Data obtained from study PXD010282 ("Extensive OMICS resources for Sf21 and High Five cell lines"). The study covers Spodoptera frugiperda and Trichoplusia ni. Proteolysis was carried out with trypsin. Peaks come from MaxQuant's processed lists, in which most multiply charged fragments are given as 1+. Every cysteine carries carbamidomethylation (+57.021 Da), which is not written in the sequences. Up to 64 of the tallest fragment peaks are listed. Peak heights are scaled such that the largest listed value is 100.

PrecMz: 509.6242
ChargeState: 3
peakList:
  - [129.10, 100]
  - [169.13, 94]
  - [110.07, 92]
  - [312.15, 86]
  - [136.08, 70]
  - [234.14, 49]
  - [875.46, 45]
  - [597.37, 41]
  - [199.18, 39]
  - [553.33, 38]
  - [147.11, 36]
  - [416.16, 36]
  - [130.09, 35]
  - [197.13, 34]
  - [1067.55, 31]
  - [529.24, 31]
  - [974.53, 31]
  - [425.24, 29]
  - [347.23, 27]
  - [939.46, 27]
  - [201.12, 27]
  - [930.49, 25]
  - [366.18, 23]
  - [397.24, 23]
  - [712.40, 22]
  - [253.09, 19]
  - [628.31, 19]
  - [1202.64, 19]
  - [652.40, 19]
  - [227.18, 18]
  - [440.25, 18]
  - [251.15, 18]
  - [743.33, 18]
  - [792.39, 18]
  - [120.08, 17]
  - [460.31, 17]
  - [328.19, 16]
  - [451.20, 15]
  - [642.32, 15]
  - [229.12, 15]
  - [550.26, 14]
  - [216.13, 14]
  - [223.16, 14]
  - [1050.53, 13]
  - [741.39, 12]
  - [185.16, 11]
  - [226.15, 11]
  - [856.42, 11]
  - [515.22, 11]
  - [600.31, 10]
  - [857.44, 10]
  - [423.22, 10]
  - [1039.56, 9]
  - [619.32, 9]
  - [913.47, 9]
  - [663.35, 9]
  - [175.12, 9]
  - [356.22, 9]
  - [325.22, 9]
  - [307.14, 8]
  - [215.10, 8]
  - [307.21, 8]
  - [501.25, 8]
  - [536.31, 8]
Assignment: KPVDIVYDHIISK (99%)
Chemical formula: C71H115N17O20
Theoretical neutral mass: 1525.8504 Da
Precursor error: +0.2 ppm
Backbone bonds with an ion: 11 of 12
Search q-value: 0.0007
Organism: Spodoptera frugiperda
Neutral mass: 1525.851 Da
Stretches of unproven order: K1-P2
Matched peaks: 147.11 y(1), 234.14 y(2), 347.23 y(3), 460.31 y(4), 597.37 y(5), 712.40 y(6), 875.46 y(7), 974.53 y(8), 1202.64 y(10), 226.15 b(2), 325.22 b(3), 440.25 b(4), 553.33 b(5), 652.40 b(6), 930.49 b(8), 1067.55 b(9), 129.10 y(1)-H2O, 130.09 y(1)-NH3, 216.13 y(2)-H2O, 307.21 b(3)-H2O, 423.22 b(4)-NH3, 536.31 b(5)-NH3, 913.47 b(8)-NH3, 1050.53 b(9)-NH3, 1039.56 a(9), 169.13 int. PV-CO, 197.13 int. PV, 199.18 int. II-CO, 201.12 int. IS, 215.10 int. VD, 223.16 int. HI-CO, 227.18 int. II, 229.12 int. DI, 251.15 int. HI, 253.09 int. DH, 312.15 int. PVD, 328.19 int. VDI, 366.18 int. DHI, 416.16 int. YDH, 425.24 int. PVDI, 515.22 int. VYDH, 529.24 int. YDHI, 110.07 imm(H), 136.08 imm(Y)